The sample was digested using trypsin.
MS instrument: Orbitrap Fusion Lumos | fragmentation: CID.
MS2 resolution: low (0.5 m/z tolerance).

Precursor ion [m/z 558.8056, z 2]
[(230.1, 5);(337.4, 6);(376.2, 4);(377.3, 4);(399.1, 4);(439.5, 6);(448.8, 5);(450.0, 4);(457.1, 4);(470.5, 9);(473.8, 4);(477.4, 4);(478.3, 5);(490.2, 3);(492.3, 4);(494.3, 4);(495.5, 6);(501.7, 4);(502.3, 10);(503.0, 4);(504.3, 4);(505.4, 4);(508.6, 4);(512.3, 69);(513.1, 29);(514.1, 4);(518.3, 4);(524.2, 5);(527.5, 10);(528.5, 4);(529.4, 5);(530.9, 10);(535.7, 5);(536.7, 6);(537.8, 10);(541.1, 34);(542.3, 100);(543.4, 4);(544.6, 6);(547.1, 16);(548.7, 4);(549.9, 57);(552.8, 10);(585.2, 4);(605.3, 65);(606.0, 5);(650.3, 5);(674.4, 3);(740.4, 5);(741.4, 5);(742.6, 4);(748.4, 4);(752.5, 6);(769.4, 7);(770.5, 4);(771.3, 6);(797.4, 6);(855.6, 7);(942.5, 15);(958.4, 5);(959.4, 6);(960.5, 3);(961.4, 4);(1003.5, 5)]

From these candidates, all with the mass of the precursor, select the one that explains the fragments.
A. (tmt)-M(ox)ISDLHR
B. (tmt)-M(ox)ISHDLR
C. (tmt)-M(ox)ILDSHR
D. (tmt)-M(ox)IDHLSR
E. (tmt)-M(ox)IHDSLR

D
b and y ions matched: 4 for A, 4 for B, 6 for C, 8 for D and 5 for E.

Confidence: 0.99
Fragment matches: 512.3: y4; 740.4: y6; 490.2: b2; 605.3: b3; 855.6: b5; 942.5: b6; 494.3: y4-H2O; 549.9: p-H2O++; 513.1: y4 iso1